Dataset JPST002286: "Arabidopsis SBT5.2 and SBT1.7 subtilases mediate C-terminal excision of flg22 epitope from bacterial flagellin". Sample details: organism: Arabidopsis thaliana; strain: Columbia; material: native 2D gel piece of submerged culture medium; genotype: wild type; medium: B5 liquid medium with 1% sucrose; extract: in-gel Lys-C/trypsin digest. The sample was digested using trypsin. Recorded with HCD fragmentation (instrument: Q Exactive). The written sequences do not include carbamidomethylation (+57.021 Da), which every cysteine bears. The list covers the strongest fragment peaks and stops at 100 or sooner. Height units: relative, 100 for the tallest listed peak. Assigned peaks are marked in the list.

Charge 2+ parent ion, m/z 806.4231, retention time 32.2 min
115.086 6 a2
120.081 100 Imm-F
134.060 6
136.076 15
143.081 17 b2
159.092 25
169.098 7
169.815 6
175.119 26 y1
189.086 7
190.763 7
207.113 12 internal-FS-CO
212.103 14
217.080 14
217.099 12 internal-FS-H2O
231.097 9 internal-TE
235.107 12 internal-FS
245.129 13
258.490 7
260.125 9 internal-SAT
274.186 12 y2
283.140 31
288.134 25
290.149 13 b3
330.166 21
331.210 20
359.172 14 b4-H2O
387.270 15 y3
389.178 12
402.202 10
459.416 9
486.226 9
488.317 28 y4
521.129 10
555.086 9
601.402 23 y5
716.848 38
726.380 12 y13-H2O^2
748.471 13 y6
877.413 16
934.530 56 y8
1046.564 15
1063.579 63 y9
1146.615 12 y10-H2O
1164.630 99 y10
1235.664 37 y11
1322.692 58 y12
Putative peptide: AAFSATEEGFLTLVR
P(correct): 0.99
Formula: C73H114N18O23 | Mass error: +0.8 ppm | Share of listed intensity explained: 66% | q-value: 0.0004 | Observed mass: 1610.832 Da | Residues whose order the peaks leave open: E8-G9